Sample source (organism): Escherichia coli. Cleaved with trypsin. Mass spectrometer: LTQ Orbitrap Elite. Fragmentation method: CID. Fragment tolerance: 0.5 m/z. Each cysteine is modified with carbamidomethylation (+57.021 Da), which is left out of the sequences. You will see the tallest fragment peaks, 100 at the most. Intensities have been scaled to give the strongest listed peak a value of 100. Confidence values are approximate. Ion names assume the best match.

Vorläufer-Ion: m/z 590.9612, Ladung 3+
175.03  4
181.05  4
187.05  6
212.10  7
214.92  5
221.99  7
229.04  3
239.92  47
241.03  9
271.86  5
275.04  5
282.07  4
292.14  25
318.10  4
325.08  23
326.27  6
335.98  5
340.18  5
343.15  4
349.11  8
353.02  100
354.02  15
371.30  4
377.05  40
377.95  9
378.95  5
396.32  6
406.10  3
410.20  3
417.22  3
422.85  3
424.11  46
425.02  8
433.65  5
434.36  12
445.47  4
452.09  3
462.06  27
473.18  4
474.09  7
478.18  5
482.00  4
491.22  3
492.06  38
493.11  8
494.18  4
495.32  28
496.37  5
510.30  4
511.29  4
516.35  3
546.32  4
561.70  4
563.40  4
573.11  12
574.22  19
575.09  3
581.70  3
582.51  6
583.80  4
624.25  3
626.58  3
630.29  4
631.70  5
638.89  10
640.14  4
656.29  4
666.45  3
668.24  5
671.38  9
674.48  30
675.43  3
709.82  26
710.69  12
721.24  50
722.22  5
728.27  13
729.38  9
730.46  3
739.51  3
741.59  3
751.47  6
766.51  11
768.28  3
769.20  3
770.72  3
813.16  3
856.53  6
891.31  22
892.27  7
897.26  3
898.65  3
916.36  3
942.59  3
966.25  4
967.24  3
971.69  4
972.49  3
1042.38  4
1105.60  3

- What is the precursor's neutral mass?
  (m/z − 1.00728) × 3 = 1769.862 Da.

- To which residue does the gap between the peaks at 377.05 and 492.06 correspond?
  The difference is 115.01, which corresponds to aspartate (D), residue mass 115.03.

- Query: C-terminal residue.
  Arginine, written R.

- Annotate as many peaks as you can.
  m/z 175.03: y1 +R
m/z 377.05: y3 +MA
m/z 492.06: y4 +D
m/z 728.27: y6 +HV
m/z 574.22: y9(2+) +QYK
m/z 638.89: y10(2+) +E
m/z 674.48: y11(2+) +A
m/z 709.82: y12(2+) +A
m/z 766.51: y13(2+) +L
m/z 239.92: b2 +[Gln->pyro-Glu]-QQ
m/z 353.02: b3 +L
m/z 424.11: b4 +A
m/z 624.25: b6 +AE
m/z 229.04: y2-NH3
m/z 474.09: y4-H2O
m/z 573.11: y5-H2O
m/z 221.99: b2-H2O
m/z 335.98: b3-NH3
m/z 406.10: b4-H2O
m/z 325.08: a3
m/z 354.02: b3 13C
m/z 377.95: y3 13C
m/z 425.02: b4 13C
m/z 493.11: y4 13C

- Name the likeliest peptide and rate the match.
  [Gln->pyro-Glu]-QQLAAEQYKHVDMAR
Probability: 0.99
Also possible: none